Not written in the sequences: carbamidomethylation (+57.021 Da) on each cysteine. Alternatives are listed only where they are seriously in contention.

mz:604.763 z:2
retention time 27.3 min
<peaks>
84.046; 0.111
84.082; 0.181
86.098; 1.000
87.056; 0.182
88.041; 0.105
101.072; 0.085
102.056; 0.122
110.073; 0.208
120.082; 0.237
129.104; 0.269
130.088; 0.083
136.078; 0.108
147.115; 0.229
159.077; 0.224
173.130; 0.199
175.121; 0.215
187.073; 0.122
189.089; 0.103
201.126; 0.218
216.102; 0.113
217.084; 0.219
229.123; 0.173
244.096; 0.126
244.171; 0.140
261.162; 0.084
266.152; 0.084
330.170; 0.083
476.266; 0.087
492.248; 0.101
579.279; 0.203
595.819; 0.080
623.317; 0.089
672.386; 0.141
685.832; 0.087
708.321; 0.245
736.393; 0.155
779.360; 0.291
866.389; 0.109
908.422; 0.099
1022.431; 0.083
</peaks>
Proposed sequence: DANEAESWMR
Confidence in the match: 99%
Monoisotopic mass: 1207.4928 Da; Cleavages seen: 6 of 9; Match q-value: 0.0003; From protein: Spectrin alpha chain, non-erythrocytic 1 (SPTAN1, Q13813); Protein's organism: Homo sapiens; Order not fixed by the main ion series: D1-A2, N3-E4, W8-M9
Assigned peaks: {"imm(E-H2O)": 84.046, "imm(N)": 87.056, "a1": 88.041, "imm(E)": 102.056, "a2": 159.077, "y1": 175.121, "b2": 187.073, "y3": 492.248, "y4": 579.279, "y5": 708.321, "y6": 779.360}

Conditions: The sample comes from Homo sapiens. The sample: strain: HK-2; material: cells; treatment: sodium oxalate. The protease here was trypsin. For these measurements the instrument was Q Exactive and fragmentation was done by HCD.